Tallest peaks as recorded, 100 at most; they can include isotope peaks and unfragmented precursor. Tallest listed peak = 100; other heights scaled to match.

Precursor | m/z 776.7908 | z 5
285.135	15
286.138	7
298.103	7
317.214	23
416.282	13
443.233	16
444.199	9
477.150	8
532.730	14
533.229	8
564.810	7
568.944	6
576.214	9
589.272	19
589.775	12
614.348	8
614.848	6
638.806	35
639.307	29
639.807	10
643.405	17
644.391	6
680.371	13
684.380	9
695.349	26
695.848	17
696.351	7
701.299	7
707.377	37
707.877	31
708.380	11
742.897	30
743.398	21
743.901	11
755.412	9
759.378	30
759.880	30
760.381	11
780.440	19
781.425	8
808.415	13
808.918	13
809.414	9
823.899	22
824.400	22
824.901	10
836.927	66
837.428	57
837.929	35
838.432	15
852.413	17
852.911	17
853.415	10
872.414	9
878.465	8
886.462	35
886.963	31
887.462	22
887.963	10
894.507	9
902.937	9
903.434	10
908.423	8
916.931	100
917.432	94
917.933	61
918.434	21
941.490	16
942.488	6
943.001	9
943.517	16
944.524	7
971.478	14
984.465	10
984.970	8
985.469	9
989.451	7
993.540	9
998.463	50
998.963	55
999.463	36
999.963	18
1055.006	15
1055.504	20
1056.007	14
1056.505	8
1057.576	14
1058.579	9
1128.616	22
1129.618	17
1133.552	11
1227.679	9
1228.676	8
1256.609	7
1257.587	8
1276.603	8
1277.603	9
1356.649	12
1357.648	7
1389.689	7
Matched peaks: [(317.214, "y3"), (416.282, "y4"), (1057.576, "y10"), (1128.616, "y11"), (564.810, "y11^2+"), (1227.679, "y12"), (614.348, "y12^2+"), (707.377, "y14^2+"), (742.897, "y15^2+"), (808.415, "y16^2+"), (836.927, "y17^2+"), (886.462, "y18^2+"), (943.001, "y19^2+"), (285.135, "b2"), (701.299, "b8"), (532.730, "b11^2+"), (589.272, "b12^2+"), (1276.603, "b13"), (638.806, "b13^2+"), (1389.689, "b14"), (695.349, "b14^2+"), (759.378, "b15^2+"), (823.899, "b16^2+"), (852.413, "b17^2+"), (916.931, "b18^2+"), (998.463, "b19^2+"), (1055.006, "b20^2+"), (908.423, "b18-NH3^2+"), (989.451, "b19-H2O^2+"), (286.138, "int. GEV"), (533.229, "b11^2+ iso1"), (589.775, "b12^2+ iso1"), (614.848, "y12^2+ iso1"), (639.307, "b13^2+ iso1"), (639.807, "b13^2+ iso2"), (695.848, "b14^2+ iso1"), (696.351, "b14^2+ iso2"), (707.877, "y14^2+ iso1"), (708.380, "y14^2+ iso2"), (743.398, "y15^2+ iso1"), (743.901, "y15^2+ iso2"), (759.880, "b15^2+ iso1"), (760.381, "b15^2+ iso2"), (808.918, "y16^2+ iso1"), (809.414, "y16^2+ iso2"), (824.400, "b16^2+ iso1"), (824.901, "b16^2+ iso2"), (837.428, "y17^2+ iso1"), (837.929, "y17^2+ iso2"), (838.432, "y17^2+ iso3"), (852.911, "b17^2+ iso1"), (853.415, "b17^2+ iso2"), (886.963, "y18^2+ iso1"), (887.462, "y18^2+ iso2"), (887.963, "y18^2+ iso3"), (917.432, "b18^2+ iso1"), (917.933, "b18^2+ iso2"), (918.434, "b18^2+ iso3"), (998.963, "b19^2+ iso1"), (999.463, "b19^2+ iso2"), (999.963, "b19^2+ iso3"), (1055.504, "b20^2+ iso1"), (1056.007, "b20^2+ iso2"), (1056.505, "b20^2+ iso3"), (1058.579, "y10 iso1"), (1129.618, "y11 iso1"), (1228.676, "y12 iso1"), (1277.603, "b13 iso1")]
Assignment: HFGGSGGTPHEIVLQEGEYLVGMAGEVANYHGAVVLGK
Posterior probability: 99%
Mods: none; Calculated monoisotopic mass: 3878.9050 Da; Precursor error: +3.2 ppm; Matched intensity: 82%; Bond coverage: 21 of 37; Measured neutral mass: 3878.918 Da
Apparently also in the isolation window: C(cam)SYTVWAAAVPGGGR, 2+, precursor 776.37. Ions: y5 443.233, y8 684.380, y9 755.412, y10 941.490

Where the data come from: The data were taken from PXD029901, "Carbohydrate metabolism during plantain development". The material is from Musa AAB Group. The sample: material: fruit pulp; extract: phenol extraction, ammonium acetate precipitation, tryptic digest. Cleaved with trypsin. MS/MS acquired on Q Exactive.